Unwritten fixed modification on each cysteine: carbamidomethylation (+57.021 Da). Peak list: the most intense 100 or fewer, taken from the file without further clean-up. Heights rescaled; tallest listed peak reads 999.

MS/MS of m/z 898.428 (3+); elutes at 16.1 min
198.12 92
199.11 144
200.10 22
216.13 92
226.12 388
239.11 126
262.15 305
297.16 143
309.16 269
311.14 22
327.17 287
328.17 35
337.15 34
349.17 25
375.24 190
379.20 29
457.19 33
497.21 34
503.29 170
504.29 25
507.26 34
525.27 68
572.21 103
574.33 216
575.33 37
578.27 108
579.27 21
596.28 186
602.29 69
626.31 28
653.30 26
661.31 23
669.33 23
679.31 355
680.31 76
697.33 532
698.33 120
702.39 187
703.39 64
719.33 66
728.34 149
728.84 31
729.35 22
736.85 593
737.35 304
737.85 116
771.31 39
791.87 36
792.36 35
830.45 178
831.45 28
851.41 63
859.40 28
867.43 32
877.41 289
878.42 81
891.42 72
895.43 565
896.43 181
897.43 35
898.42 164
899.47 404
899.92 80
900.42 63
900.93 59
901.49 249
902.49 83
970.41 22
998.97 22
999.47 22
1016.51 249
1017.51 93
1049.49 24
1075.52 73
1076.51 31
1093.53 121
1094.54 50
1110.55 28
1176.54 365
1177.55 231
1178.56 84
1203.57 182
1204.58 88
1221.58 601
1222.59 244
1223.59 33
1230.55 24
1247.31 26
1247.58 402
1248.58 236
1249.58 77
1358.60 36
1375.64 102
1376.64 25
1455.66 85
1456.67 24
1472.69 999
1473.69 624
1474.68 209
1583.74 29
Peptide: HTGGGSVTPTPTQPQACDAQQAQISR
Match confidence: 0.99
Backbone bonds with an ion: 19 of 25 | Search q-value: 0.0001 | Organism: Myxococcus xanthus | Observed mass: 2692.262 Da | Order not shown by the fragments: H1-T2, G3-S6, P9-T10, S25-R26
Matched peaks: 1472.69 y13 | 1473.69 y13 M+1 | 1221.58 b13 | 736.85 y13(2+) | 895.43 b10 | 697.33 b8 | 1247.58 y11 | 226.12 internal QP | 1176.54 y10 | 679.31 b8-H2O | 262.15 y2 | 737.35 y13(2+) M+1 | 877.41 b10-H2O | 327.17 internal PTQ | 309.16 internal PTQ-H2O | 901.49 y8 | 1016.51 y9 | 1222.59 b13 M+1 | 1248.58 y11 M+1 | 1177.55 y10 M+1 | 574.33 y5 | 1474.68 y13 M+2 | 375.24 y3 | 702.39 y6 | 596.28 b7 | 1203.57 b13-H2O | 896.43 b10 M+1 | 830.45 y7 | 503.29 y4 | 728.34 y13-NH3(2+) | 199.11 internal TP | 297.16 internal PQA | 239.11 b2 | 1093.53 b12 | 698.33 b8 M+1 | 737.85 y13(2+) M+2 | 578.27 b7-H2O | 572.21 internal PQACD | 1375.64 y12 | 1017.51 y9 M+1 | 198.12 internal QP-CO | 1204.58 b13-H2O M+1 | 1455.66 y13-NH3 | 1178.56 y10 M+2 | 902.49 y8 M+1 | 878.42 b10-H2O M+1 | 1249.58 y11 M+2 | 680.31 b8-H2O M+1 | 1075.52 b12-H2O | 891.42 y16-NH3(2+) | 602.29 b13-H2O(2+) | 525.27 internal PTPTQ | 703.39 y6 M+1 | 851.41 y15(2+) | 1094.54 b12 M+1 | 575.33 y5 M+1 | 791.87 y14-H2O(2+) | 1358.60 y12-NH3 | 897.43 b10 M+2 | 328.17 internal PTQ M+1 | 497.21 b6 | 1223.59 b13 M+2 | 457.19 internal PQAC | 867.43 a10 | 728.84 y13-NH3(2+) M+1 | 1076.51 b12-H2O M+1 | 1583.74 y14-NH3 | 831.45 y7 M+1 | 1376.64 y12 M+1 | 349.17 b8(2+) | 504.29 y4 M+1 | 1049.49 y19(2+) | 1456.67 y13-NH3 M+1 | 1230.55 y11-NH3 | 669.33 a8 | 998.97 y18(2+) | 729.35 y13-NH3(2+) M+2 | 200.10 internal QA | 999.47 y18(2+) M+1 | 579.27 b7-H2O M+1

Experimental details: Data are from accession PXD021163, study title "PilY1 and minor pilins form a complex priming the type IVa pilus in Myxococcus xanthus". The sample was sourced from Myxococcus xanthus DK 1622. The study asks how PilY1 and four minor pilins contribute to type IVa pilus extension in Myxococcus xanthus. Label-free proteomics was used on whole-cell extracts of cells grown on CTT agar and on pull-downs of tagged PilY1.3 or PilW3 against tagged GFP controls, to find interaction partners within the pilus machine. Protease for the digest: trypsin. Instrument of acquisition: Q Exactive.